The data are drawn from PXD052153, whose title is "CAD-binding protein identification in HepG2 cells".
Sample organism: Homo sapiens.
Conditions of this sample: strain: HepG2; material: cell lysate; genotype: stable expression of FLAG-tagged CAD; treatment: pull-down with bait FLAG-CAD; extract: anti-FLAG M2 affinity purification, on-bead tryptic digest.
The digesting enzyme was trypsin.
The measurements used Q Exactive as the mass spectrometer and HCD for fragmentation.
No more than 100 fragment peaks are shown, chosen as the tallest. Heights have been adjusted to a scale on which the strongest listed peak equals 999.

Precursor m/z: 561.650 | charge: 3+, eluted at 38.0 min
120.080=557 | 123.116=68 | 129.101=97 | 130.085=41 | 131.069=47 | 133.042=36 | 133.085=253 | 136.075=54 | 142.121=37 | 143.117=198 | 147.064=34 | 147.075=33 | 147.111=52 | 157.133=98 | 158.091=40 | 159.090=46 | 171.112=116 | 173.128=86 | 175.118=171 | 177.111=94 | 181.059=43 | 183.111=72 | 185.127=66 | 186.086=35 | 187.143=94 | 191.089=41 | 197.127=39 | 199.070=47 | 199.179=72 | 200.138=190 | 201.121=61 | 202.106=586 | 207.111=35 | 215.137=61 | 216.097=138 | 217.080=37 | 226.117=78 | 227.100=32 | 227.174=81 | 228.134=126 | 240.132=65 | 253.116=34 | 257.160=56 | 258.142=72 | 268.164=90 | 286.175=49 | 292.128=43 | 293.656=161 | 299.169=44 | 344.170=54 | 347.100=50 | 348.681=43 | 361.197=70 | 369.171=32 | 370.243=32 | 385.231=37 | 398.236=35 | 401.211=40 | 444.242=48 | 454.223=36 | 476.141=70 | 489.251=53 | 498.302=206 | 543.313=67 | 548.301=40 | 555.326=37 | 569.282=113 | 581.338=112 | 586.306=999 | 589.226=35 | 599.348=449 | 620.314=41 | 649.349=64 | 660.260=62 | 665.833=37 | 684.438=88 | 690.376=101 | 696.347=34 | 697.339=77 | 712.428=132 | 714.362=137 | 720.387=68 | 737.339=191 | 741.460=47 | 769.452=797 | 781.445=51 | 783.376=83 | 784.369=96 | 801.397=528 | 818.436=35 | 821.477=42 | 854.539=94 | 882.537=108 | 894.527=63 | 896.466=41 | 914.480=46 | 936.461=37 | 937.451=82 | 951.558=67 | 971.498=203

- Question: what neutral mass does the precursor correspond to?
  1681.928 Da, where the mass equals 3 times (m/z − 1.00728).

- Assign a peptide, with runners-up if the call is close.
  RLLDTIGISQPQWR (99%)

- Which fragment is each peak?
  - 175.118: y1 +R
- 361.197: y2 +W
- 489.251: y3 +Q
- 586.306: y4 +P
- 293.656: y4^2
- 714.362: y5 +Q
- 801.397: y6 +S
- 914.480: y7 +I
- 971.498: y8 +G
- 498.302: b4
- 599.348: b5 +T
- 712.428: b6 +I
- 769.452: b7 +G
- 385.231: b7^2
- 882.537: b8 +I
- 158.091: y1-17
- 344.170: y2-17
- 569.282: y4-17
- 697.339: y5-17
- 783.376: y6-18
- 784.369: y6-17
- 896.466: y7-18
- 581.338: b5-18
- 951.558: b9-18
- 684.438: a6
- 741.460: a7
- 854.539: a8
- 143.117: internal IG-28
- 171.112: internal IG
- 173.128: internal IS-28
- 183.111: internal IS-18
- 187.143: internal TI-28
- 197.127: internal TI-18
- 199.070: internal DT-18
- 199.179: internal LL-28
- 201.121: internal IS
- 215.137: internal TI
- 216.097: internal SQ
- 217.080: internal DT
- 226.117: internal QP
- 227.174: internal LL
- 240.132: internal GIS-18
- 258.142: internal GIS
- 159.090: immonium W